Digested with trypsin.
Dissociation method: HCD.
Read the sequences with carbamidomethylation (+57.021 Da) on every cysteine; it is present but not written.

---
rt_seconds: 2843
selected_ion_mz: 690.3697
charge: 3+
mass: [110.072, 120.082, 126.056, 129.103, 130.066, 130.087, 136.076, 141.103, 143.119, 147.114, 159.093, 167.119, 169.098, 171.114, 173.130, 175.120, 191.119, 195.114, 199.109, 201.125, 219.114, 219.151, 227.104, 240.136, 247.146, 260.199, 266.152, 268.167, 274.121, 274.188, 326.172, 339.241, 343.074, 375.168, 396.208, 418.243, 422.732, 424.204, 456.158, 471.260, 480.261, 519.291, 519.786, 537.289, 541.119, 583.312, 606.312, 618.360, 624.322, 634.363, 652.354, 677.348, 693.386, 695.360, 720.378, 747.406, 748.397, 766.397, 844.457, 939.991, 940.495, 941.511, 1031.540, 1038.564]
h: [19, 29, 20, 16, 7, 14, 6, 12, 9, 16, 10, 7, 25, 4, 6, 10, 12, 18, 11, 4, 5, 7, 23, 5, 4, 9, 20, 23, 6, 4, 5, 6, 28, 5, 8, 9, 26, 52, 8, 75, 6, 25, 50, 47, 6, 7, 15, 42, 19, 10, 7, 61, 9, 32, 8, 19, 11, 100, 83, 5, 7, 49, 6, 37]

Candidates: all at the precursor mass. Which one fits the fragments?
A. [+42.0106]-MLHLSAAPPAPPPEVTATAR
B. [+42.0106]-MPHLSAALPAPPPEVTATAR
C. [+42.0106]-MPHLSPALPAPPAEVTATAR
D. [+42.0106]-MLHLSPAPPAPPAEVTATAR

A, [+42.0106]-MLHLSAAPPAPPPEVTATAR.

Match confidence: 0.99
Fragment ions:
| m/z | ion |
|---|---|
| 175.120 | y1 |
| 418.243 | y4 |
| 519.291 | y5 |
| 618.360 | y6 |
| 747.406 | y7 |
| 844.457 | y8 |
| 422.732 | y8²⁺ |
| 941.511 | y9 |
| 471.260 | y9²⁺ |
| 1038.564 | y10 |
| 519.786 | y10²⁺ |
| 652.354 | y13²⁺ |
| 424.204 | b3 |
| 537.289 | b4 |
| 624.322 | b5 |
| 695.360 | b6 |
| 766.397 | b7 |
| 1031.540 | b10 |
| 606.312 | b5-H2O |
| 677.348 | b6-H2O |
| 396.208 | a3 |
| 141.103 | int. AP-CO |
| 167.119 | int. PP-CO |
| 169.098 | int. AP |
| 173.130 | int. LS-CO |
| 195.114 | int. PP |
| 199.109 | int. PE-CO |
| 201.125 | int. LS |
| 227.104 | int. PE |
| 240.136 | int. AAP |
| 266.152 | int. APP |
| 326.172 | int. PEV |
| 110.072 | imm H |